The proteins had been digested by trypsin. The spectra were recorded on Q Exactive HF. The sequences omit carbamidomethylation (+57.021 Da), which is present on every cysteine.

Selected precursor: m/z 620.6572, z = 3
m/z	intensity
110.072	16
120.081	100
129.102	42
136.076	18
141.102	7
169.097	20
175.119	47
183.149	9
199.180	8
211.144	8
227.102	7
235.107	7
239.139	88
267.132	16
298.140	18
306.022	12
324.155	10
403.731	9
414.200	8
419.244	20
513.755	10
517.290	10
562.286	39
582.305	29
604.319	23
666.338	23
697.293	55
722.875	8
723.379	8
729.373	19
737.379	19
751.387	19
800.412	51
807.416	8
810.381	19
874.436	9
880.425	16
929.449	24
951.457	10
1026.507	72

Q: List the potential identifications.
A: FNKFSLPPEAFYMIR - secure, 99%

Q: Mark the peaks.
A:
175.119	y1
419.244	y3
582.305	y4
729.373	y5
800.412	y6
929.449	y7
1026.507	y8
513.755	y8(2+)
562.286	y9(2+)
183.149	internal LP-28
211.144	internal LP
227.102	internal PE
235.107	internal FS
298.140	internal PEA
324.155	internal PPE
120.081	immonium F
136.076	immonium Y

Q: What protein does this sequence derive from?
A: Inositol oxygenase (MIOX, Q9UGB7), residues 204 to 218.